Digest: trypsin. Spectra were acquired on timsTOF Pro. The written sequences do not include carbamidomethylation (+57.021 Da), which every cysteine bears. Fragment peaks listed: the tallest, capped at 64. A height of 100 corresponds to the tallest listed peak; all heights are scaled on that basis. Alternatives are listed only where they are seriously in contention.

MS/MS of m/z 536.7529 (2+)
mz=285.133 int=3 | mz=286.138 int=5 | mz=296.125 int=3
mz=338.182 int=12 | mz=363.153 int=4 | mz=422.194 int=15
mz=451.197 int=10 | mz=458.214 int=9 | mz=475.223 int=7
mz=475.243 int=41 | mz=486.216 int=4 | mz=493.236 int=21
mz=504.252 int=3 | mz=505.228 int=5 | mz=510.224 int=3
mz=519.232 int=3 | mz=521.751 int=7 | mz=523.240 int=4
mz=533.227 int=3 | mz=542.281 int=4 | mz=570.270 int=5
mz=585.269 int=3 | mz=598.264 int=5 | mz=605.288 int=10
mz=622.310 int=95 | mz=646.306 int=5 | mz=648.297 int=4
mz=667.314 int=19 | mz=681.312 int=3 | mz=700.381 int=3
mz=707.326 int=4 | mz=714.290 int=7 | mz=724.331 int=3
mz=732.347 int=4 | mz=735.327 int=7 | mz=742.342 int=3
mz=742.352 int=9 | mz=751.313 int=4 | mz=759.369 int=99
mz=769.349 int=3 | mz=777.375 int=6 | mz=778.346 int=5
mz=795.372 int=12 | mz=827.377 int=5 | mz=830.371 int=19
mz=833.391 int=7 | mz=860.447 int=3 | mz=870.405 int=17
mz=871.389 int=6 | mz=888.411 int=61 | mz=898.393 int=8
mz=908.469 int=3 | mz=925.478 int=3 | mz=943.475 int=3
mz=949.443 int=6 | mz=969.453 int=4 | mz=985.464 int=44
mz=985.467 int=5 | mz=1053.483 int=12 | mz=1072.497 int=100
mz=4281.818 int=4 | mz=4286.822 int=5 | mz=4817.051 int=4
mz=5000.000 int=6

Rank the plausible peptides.
1. SPEHFHYR [very high, 99%]

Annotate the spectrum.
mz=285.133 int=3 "int HF" | mz=286.138 int=5 "a3" | mz=296.125 int=3 "b3-H2O"
mz=338.182 int=12 "y2" | mz=363.153 int=4 "unknown" | mz=422.194 int=15 "int HFH"
mz=451.197 int=10 "b4" | mz=458.214 int=9 "y3-NH3" | mz=475.223 int=7 "unknown"
mz=475.243 int=41 "y3" | mz=486.216 int=4 "unknown" | mz=493.236 int=21 "y7(2+)"
mz=504.252 int=3 "unknown" | mz=505.228 int=5 "unknown" | mz=510.224 int=3 "unknown"
mz=519.232 int=3 "unknown" | mz=521.751 int=7 "unknown" | mz=523.240 int=4 "unknown"
mz=533.227 int=3 "unknown" | mz=542.281 int=4 "unknown" | mz=570.270 int=5 "a5"
mz=585.269 int=3 "unknown" | mz=598.264 int=5 "b5" | mz=605.288 int=10 "y4-NH3"
mz=622.310 int=95 "y4" | mz=646.306 int=5 "unknown" | mz=648.297 int=4 "unknown"
mz=667.314 int=19 "unknown" | mz=681.312 int=3 "unknown" | mz=700.381 int=3 "unknown"
mz=707.326 int=4 "a6" | mz=714.290 int=7 "unknown" | mz=724.331 int=3 "unknown"
mz=732.347 int=4 "unknown" | mz=735.327 int=7 "b6" | mz=742.342 int=3 "y5-NH3"
mz=742.352 int=9 "unknown" | mz=751.313 int=4 "unknown" | mz=759.369 int=99 "y5"
mz=769.349 int=3 "unknown" | mz=777.375 int=6 "unknown" | mz=778.346 int=5 "unknown"
mz=795.372 int=12 "unknown" | mz=827.377 int=5 "unknown" | mz=830.371 int=19 "unknown"
mz=833.391 int=7 "unknown" | mz=860.447 int=3 "unknown" | mz=870.405 int=17 "y6-H2O"
mz=871.389 int=6 "y6-NH3" | mz=888.411 int=61 "y6" | mz=898.393 int=8 "b7"
mz=908.469 int=3 "unknown" | mz=925.478 int=3 "unknown" | mz=943.475 int=3 "unknown"
mz=949.443 int=6 "unknown" | mz=969.453 int=4 "unknown" | mz=985.464 int=44 "y7"
mz=985.467 int=5 "unknown" | mz=1053.483 int=12 "unknown" | mz=1072.497 int=100 "parent"
mz=4281.818 int=4 "unknown" | mz=4286.822 int=5 "unknown" | mz=4817.051 int=4 "unknown"
mz=5000.000 int=6 "unknown"

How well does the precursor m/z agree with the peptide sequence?
The m/z calculates to 536.7516, so the error is +2.4 ppm.

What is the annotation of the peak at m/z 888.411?
The m/z 888.411 peak is y6, meaning the last 6 residues (EHFHYR), charge 1+.

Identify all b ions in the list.
b4, b5, b6 and b7.